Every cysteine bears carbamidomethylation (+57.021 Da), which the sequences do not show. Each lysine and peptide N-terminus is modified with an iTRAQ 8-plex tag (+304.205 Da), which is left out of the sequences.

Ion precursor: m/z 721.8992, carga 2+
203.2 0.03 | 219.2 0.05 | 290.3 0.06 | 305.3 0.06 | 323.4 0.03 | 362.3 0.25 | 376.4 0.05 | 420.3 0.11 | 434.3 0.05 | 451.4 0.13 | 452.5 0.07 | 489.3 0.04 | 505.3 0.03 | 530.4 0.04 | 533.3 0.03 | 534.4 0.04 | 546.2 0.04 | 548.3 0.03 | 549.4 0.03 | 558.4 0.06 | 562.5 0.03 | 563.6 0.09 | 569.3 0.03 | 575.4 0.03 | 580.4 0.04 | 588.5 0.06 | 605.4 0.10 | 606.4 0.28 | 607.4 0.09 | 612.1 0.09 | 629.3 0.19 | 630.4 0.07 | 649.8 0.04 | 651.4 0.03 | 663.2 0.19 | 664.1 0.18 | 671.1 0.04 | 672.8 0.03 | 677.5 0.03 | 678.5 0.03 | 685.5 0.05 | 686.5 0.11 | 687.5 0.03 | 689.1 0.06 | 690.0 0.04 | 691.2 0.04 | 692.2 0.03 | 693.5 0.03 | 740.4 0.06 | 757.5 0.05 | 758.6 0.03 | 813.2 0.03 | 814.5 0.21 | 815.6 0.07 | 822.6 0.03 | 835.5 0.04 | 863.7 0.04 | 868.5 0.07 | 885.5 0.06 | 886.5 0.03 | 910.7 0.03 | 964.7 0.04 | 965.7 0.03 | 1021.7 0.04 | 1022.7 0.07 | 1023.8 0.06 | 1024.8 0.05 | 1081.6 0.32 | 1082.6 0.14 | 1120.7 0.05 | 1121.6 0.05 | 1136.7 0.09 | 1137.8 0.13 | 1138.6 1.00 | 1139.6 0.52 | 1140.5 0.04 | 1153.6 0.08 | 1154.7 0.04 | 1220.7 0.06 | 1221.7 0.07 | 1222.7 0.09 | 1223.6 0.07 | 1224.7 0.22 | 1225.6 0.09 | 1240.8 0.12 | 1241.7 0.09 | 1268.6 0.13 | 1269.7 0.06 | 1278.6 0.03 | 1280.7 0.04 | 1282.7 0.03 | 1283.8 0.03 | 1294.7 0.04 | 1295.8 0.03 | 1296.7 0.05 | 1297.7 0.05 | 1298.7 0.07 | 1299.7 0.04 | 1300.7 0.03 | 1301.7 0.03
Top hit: GPVQQPLEDR
Posterior probability: 0.99
Elemental formula: C55[13C]7H103N18[15N]O20
Share of listed intensity explained: 26%
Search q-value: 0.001
Precursor neutral mass: 1441.784 Da
Residues whose order the peaks leave open: P2-V3, P6-E8
Peak annotations: 290.3 y2; 629.3 y5; 885.5 y7; 1081.6 y9; 362.3 b1; 558.4 b3; 686.5 b4; 814.5 b5; 1153.6 b8; 1268.6 b9; 740.4 y6-NH3; 868.5 y7-NH3; 1136.7 b8-NH3; 530.4 a3; 630.4 y5 iso1; 687.5 b4 iso1; 815.6 b5 iso1; 886.5 y7 iso1; 1082.6 y9 iso1; 1154.7 b8 iso1; 1269.7 b9 iso1

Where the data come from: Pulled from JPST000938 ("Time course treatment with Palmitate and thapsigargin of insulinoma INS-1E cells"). Organism: Rattus rattus. Sample conditions: material: INS-1E insulinoma cells; strain: INS-1E. Protease used: trypsin. Instrument used: LTQ Orbitrap Velos. Fragmentation used: CID. Fragment m/z values are accurate only to about 0.5.